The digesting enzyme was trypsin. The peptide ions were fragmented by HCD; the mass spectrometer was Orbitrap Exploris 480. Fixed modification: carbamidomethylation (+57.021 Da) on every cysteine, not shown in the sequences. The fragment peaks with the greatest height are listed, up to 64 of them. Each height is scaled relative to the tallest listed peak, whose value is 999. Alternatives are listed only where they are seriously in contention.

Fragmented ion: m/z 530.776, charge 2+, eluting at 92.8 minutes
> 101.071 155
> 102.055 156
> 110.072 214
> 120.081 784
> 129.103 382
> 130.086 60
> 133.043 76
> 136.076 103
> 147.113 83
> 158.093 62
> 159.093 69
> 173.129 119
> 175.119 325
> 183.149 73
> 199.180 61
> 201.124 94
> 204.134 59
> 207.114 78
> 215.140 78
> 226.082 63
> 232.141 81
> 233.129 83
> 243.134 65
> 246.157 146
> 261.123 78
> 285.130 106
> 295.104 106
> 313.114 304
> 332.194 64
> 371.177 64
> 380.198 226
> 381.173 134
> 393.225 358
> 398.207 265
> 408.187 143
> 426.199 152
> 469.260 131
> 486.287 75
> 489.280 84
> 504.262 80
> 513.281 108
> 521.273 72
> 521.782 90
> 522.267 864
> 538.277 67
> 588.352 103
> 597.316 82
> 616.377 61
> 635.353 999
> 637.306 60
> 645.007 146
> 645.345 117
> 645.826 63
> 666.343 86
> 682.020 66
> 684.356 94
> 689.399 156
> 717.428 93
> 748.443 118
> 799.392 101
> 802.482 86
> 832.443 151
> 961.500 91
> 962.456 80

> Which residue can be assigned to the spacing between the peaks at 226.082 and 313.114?
The spacing of 87.032 matches serine (S), whose residue mass is 87.032.

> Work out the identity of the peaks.
635.353 (y5); 522.267 (y4); 120.081 (imm. F); 393.225 (y3); 175.119 (y1); 313.114 (b3); 398.207 (a4); 102.055 (imm. E); 101.071 (imm. Q); 426.199 (b4); 246.157 (y2); 408.187 (b4-H2O); 173.129 (int SL-CO); 748.443 (y6); 295.104 (b3-H2O); 201.124 (int SL); 504.262 (y4-H2O); 215.140 (int LE-CO); 521.273 (b5-H2O); 243.134 (int LE); 226.082 (b2); 158.093 (y1-NH3)

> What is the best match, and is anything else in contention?
(-17.03)-QNSLLEFAR - 0.99
Probable co-eluting peptide: HFLAQSFNTNEDTAEKLR (4+), giving 469.260 (b4); 597.316 (b5); 616.377 (y5); 717.428 (y6); 961.500 (y8)